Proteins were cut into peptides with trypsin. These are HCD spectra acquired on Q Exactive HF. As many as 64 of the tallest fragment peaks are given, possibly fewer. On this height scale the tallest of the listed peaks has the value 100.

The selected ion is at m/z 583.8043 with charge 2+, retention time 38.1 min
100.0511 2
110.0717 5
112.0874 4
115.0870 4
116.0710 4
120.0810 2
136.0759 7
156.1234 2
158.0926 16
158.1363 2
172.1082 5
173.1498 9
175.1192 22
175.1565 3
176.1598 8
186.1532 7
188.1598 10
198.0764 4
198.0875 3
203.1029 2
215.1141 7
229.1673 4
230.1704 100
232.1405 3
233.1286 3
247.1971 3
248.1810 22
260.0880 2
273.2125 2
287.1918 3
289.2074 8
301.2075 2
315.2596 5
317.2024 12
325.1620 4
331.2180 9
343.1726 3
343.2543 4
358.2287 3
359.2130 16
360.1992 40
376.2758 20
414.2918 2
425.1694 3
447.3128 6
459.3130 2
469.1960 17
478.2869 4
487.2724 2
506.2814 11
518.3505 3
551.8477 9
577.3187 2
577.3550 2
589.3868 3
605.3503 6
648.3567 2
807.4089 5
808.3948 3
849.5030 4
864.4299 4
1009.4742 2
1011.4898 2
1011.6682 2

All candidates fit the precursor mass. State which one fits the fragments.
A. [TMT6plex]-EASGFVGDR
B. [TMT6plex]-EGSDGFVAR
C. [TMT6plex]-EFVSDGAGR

The answer is C. Compare the matched b and y ions: 3 for A, 3 for B and 9 for C.

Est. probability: 0.99
Assigned peaks: y1 = 175.1192; y2 = 232.1405; y4 = 360.1992; y8 = 808.3948; b1 = 359.2130; b2 = 506.2814; b3 = 605.3503; b5 = 807.4089; b6 = 864.4299; y1-NH3 = 158.0926; y2-NH3 = 215.1141; y4-NH3 = 343.1726; a1 = 331.2180; a2 = 478.2869; a3 = 577.3550; int SDG = 260.0880; imm(R-NH3) = 112.0874; imm(F) = 120.0810; whole tag = 230.1704